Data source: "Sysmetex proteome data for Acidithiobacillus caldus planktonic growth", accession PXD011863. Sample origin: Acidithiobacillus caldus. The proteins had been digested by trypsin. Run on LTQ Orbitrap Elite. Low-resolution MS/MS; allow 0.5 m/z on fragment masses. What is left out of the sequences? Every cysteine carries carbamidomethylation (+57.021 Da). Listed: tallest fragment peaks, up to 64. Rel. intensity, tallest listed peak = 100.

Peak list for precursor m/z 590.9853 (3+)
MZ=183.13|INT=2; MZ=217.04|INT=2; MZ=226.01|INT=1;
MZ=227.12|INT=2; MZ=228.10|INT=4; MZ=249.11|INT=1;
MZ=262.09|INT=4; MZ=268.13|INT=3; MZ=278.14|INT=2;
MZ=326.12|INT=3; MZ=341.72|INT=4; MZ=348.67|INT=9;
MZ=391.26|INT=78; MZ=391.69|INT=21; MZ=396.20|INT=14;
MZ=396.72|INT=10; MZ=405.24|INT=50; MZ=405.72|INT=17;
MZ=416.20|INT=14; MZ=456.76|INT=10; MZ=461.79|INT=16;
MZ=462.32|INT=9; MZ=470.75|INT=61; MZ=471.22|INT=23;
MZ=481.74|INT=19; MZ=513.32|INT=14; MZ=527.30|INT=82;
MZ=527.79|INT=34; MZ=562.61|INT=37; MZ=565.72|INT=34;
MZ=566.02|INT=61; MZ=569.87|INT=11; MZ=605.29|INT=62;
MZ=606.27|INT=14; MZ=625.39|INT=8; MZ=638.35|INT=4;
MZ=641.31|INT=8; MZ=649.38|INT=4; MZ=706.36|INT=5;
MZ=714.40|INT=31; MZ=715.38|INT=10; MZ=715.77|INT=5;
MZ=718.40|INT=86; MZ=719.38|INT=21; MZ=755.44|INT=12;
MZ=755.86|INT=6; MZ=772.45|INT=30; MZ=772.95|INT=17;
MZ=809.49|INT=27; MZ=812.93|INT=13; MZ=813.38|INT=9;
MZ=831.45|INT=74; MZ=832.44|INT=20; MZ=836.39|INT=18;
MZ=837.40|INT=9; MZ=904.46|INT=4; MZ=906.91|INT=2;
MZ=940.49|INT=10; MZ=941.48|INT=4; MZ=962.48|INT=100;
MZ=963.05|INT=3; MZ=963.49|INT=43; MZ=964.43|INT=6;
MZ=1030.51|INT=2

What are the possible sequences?
* VQTRNPLMLLDEVDK (0.99)

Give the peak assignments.
b2 228.10; y2 262.09; b6++ 348.67; b7-H2O++ 396.20; b7++ 405.24; y7++ 416.20; b8-H2O++ 461.79; b8++ 470.75; y8++ or y12+++ 481.74; b9++ 527.30; y5 605.29; y5 isotope 606.27; b11++ 641.31; b12++ 706.36; y6 718.40; y6 isotope 719.38; b13++ 755.44; y13++ 772.45; b7 809.49; b14++ 812.93; y7 831.45; y7 isotope 832.44; y14++ 836.39; b8 940.49; b8 isotope 941.48; y8 962.48

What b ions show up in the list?
b2, b6, b7, b8, b9, b11, b12, b13 and b14.

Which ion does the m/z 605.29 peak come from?
mz=605.29; ion=y5; description=the last 5 residues (DEVDK), charge 1+